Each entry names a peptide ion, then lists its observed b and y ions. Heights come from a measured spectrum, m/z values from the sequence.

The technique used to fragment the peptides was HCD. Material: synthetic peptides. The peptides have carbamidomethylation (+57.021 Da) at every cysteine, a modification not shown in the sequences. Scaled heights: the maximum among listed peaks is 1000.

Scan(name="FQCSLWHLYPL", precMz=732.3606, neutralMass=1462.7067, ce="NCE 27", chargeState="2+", msms=[(229.155, 1000, "y2"), (1235.567, 578, "b9"), (276.134, 217, "b2"), (1072.503, 214, "b8"), (1188.587, 166, "y9"), (959.419, 101, "b7"), (828.440, 73, "y6"), (392.218, 71, "y3"), (536.755, 56, "b8++"), (480.213, 48, "b7++"), (1028.556, 45, "y8"), (642.361, 41, "y5")])

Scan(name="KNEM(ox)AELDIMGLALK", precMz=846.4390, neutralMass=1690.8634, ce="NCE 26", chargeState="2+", msms=[(782.391, 1000, "y14++"), (147.113, 705, "y1"), (260.197, 658, "y2"), (331.234, 598, "y3"), (1563.776, 593, "y14"), (947.414, 560, "b8"), (745.464, 538, "y7"), (501.340, 486, "y5"), (973.575, 452, "y9"), (624.784, 443, "b11++"), (1102.618, 431, "y10"), (1173.655, 404, "y11"), (716.844, 393, "b13++"), (860.491, 393, "y8"), (1248.560, 388, "b11"), (681.326, 355, "b12++"), (1432.681, 217, "b13"), (1361.644, 192, "b12"), (773.386, 177, "b14++"), (1191.538, 161, "b10"), (719.303, 155, "b6"), (1449.733, 149, "y13"), (1545.765, 146, "b14"), (632.380, 142, "y6"), (372.188, 129, "b3"), (1060.498, 123, "b9"), (243.145, 104, "b2")])

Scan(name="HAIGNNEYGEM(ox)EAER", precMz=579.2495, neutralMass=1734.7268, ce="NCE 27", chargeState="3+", msms=[(837.341, 1000, "y7"), (736.337, 904, "b7"), (607.295, 539, "b6"), (1000.404, 512, "y8"), (651.277, 285, "y5"), (500.706, 284, "y8++"), (493.252, 240, "b5"), (368.672, 213, "b7++"), (504.241, 167, "y4"), (322.187, 163, "b3"), (419.174, 144, "y7++"), (780.319, 141, "y6"), (899.401, 129, "b8"), (375.199, 126, "y3"), (304.151, 112, "b6++"), (326.142, 97, "y5++"), (209.103, 97, "b2"), (175.119, 85, "y1"), (379.209, 70, "b4"), (956.422, 55, "b9"), (781.315, 45, "b14++"), (1085.465, 39, "b10"), (390.663, 29, "y6++"), (450.204, 23, "b8++"), (478.715, 21, "b9++"), (1129.447, 15, "y9"), (543.236, 14, "b10++"), (616.754, 10, "b11++"), (565.227, 10, "y9++"), (247.130, 9, "b5++"), (681.275, 8, "b12++")])

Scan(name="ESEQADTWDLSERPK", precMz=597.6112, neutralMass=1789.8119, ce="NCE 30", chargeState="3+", msms=[(616.341, 1000, "y5"), (659.325, 977, "y11++"), (844.452, 773, "y7"), (623.807, 619, "y10++"), (566.293, 599, "y9++"), (244.166, 534, "y2"), (729.425, 533, "y6"), (723.355, 348, "y12++"), (147.113, 314, "y1"), (515.769, 313, "y8++"), (217.082, 301, "b2"), (529.309, 213, "y4"), (1030.532, 192, "y8"), (400.267, 181, "y3"), (365.216, 156, "y6++"), (787.876, 153, "y13++"), (422.730, 141, "y7++"), (308.674, 90, "y5++"), (1131.579, 85, "y9")])